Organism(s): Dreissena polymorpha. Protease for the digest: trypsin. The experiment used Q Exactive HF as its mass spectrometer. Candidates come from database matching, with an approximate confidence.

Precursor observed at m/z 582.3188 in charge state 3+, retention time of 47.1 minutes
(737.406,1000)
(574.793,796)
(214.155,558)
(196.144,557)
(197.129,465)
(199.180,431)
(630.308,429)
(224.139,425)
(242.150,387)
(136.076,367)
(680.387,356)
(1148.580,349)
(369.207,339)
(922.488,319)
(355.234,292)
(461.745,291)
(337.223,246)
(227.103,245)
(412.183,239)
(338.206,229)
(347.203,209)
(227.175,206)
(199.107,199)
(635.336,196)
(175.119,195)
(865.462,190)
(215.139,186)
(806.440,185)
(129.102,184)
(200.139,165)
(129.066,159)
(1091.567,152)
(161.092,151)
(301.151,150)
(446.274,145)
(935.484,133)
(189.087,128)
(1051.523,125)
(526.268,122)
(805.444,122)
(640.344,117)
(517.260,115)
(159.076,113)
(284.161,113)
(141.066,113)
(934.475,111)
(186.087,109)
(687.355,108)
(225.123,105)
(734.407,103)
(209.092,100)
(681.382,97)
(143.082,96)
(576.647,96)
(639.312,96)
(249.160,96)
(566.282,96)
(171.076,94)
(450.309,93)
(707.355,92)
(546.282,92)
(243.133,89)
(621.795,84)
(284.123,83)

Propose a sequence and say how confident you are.
QLLIEPEGQPH[Carbamidomethyl]VATR (very likely)

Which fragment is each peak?
737.406 is y6, 574.793 is y10^2, 214.155 is a2, 199.180 is LL-CO internal, 630.308 is y11-H2O^2, 224.139 is b2-H2O, 242.150 is b2, 1148.580 is y10, 369.207 is y6^2, 922.488 is y8, 355.234 is b3, 461.745 is y8^2, 337.223 is b3-H2O, 227.103 is EP internal, 412.183 is PEGQ internal, 338.206 is b3-NH3, 347.203 is y3, 227.175 is LL internal, 199.107 is EP-CO internal, 175.119 is y1, 865.462 is y7, 215.139 is IE-CO internal, 446.274 is y4, 1051.523 is y9, 526.268 is y9^2, 805.444 is b7-H2O, 640.344 is y5, 517.260 is y9-H2O^2, 186.087 is GQ internal, 225.123 is b2-NH3, 209.092 is EP-H2O internal, 576.647 is precursor-NH3^3, 639.312 is y11^2, 566.282 is y10-NH3^2, 450.309 is b4-H2O, 243.133 is IE internal, 284.123 is PEG internal